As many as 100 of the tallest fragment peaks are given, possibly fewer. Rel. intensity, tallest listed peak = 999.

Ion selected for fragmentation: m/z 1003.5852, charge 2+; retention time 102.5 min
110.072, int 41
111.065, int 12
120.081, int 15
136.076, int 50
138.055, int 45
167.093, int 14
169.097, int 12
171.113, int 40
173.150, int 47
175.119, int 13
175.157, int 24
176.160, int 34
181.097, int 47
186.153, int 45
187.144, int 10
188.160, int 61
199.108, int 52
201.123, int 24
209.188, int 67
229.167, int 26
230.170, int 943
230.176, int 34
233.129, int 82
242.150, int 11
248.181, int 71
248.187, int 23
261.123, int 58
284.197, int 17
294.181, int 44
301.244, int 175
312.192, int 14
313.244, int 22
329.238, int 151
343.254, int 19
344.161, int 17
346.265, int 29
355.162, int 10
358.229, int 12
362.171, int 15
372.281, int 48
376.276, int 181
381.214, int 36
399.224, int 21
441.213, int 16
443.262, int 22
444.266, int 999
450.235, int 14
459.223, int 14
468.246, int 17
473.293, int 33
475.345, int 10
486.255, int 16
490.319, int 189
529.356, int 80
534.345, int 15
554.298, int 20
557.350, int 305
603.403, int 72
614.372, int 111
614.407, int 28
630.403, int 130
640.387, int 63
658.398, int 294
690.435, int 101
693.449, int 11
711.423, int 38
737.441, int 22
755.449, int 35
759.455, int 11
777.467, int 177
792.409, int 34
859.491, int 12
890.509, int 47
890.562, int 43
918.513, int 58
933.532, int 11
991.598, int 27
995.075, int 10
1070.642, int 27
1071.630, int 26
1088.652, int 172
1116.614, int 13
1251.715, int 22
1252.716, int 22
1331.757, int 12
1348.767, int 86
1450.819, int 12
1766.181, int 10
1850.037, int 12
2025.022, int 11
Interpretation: (tmt)-VDLTPYPTISSINK(tmt) - 0.99
PTMs: a TMT 6/10/11-plex tag on the N-terminus and a TMT 6/10/11-plex tag on K14 | Calculated monoisotopic mass: 2005.1501 Da | Precursor mass error: +2.8 ppm | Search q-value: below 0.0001 | Protein: Maleylacetoacetate isomerase (GSTZ1, O43708) | Protein positions: 178-191 | Measured neutral mass: 2005.156 Da | Residues the ladder does not order: none
Matched peaks:
444.266,b2
230.170,intact tag
557.350,b3
658.398,b4
490.319,y2
376.276,y1
777.467,y5
301.244,a1
1088.652,y8
329.238,b1
630.403,a4
690.435,y4
1348.767,y10
233.129,PY-CO internal
529.356,a3
603.403,y3
640.387,b4-H2O
918.513,b6
261.123,PY internal
199.108,TP internal
136.076,immonium Y
181.097,TP-H2O internal
294.181,LTP-H2O internal
171.113,TP-CO internal
755.449,b5
473.293,y2-NH3
1070.642,y8-H2O
991.598,y7
1071.630,y8-NH3
201.123,IS internal
1252.716,y9 M+1
1251.715,y9
737.441,b5-H2O
399.224,PTIS internal
344.161,TPY-H2O internal
486.255,PTISS internal
362.171,TPY internal
459.223,TPYP internal
312.192,LTP internal
1116.614,b8
759.455,y5-H2O
995.075,precursor-NH3^2

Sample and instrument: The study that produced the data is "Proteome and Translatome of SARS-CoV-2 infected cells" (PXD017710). The biological material was derived from Homo sapiens. Recorded for this sample: run type: fraction series; material: cells; fraction: 6. Protease for the digest: trypsin. Recorded with HCD fragmentation (instrument: Q Exactive HF).